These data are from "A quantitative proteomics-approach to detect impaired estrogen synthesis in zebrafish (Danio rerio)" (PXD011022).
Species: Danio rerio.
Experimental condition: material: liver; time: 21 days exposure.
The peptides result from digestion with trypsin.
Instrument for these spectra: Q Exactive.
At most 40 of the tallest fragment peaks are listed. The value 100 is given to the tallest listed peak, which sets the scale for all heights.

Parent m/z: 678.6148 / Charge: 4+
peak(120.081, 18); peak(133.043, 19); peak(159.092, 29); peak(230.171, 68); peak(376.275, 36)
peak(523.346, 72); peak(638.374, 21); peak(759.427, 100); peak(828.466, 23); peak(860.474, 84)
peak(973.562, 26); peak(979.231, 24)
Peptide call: [TMT6plex]-LMGVETIIVTNASGGLC[Carbamidomethyl]QDFK[TMT6plex]
P(correct): 90%
Modified residues: a TMT 6/10/11-plex tag on the N-terminus, carbamidomethylation on C17 and a TMT 6/10/11-plex tag on K21 | Calculated monoisotopic mass: 2710.4440 Da | Share of listed intensity explained: 85% | Bonds covered: 6 of 20 | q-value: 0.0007 | Source protein: Purine nucleoside phosphorylase (pnp4b, Q6P016) | Protein positions: 110-130 | Organism: Danio rerio | Measured neutral mass: 2710.430 Da
Peak annotations: 759.427 [b5], 860.474 [b6], 523.346 [y2], 230.171 [cleaved tag], 376.275 [y1], 973.562 [b7], 638.374 [y3], 133.043 [C(cam) immonium], 120.081 [F immonium]